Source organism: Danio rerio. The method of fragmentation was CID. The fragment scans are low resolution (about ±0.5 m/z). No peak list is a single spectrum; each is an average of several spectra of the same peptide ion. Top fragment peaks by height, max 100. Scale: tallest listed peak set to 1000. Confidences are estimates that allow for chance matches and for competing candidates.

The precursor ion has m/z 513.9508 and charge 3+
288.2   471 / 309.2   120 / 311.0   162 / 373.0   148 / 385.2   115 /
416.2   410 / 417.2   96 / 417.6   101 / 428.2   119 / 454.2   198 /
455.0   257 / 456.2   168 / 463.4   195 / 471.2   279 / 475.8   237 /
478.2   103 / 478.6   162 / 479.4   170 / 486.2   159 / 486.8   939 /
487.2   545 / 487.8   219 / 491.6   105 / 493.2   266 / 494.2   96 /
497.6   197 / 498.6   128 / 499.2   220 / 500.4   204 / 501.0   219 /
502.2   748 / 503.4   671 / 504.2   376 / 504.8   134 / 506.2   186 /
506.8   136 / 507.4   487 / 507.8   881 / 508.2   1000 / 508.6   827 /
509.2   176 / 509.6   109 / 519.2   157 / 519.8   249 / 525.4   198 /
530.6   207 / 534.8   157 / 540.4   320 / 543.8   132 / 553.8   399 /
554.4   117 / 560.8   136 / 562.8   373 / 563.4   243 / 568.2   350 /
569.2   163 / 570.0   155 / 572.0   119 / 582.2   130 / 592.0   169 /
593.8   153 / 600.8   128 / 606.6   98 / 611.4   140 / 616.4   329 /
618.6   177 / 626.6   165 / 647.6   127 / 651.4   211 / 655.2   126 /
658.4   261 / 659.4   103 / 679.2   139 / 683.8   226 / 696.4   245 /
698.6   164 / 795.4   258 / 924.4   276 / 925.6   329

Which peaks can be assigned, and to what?
m/z 288.2: y2
m/z 416.2: y3
m/z 417.2: y3 13C
m/z 486.2: y4-NH3
m/z 486.8: y8²⁺
m/z 508.2: p-H2O³⁺
m/z 553.8: b10-H2O²⁺
m/z 562.8: b10²⁺
m/z 568.2: b5
m/z 569.2: b5 13C
m/z 600.8: y10²⁺
m/z 616.4: y5
m/z 658.4: y11²⁺
m/z 696.4: b6
m/z 795.4: b7
m/z 924.4: b8

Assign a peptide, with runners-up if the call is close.
Q[Gln->pyro-Glu]LDDLKVELSQLR (confidence 99%)

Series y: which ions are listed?
y2, y3, y5, y8, y10 and y11.